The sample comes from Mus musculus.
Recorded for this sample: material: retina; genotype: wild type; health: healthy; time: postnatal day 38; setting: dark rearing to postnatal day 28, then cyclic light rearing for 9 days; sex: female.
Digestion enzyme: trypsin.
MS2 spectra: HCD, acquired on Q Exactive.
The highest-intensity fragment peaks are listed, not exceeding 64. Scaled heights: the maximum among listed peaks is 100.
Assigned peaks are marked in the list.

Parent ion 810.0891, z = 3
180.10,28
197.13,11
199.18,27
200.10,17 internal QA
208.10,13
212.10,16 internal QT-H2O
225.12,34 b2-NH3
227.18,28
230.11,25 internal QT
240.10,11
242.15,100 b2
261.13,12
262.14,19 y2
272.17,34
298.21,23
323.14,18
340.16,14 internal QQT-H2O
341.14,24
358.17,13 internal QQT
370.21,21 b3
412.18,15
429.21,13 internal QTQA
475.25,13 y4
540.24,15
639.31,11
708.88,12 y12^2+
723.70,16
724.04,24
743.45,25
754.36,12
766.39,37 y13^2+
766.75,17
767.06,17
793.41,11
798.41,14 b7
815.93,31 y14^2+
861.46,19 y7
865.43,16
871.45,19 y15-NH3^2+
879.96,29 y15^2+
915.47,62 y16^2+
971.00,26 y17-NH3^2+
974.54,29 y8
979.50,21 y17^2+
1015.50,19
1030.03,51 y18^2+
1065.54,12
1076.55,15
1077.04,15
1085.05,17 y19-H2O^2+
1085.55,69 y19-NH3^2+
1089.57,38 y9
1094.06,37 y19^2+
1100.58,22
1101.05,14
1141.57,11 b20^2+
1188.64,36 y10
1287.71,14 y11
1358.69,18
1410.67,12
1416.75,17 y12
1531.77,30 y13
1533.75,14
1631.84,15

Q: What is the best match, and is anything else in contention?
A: LQQTQAQVDEVVDIMRVNVDK
How sure: 0.99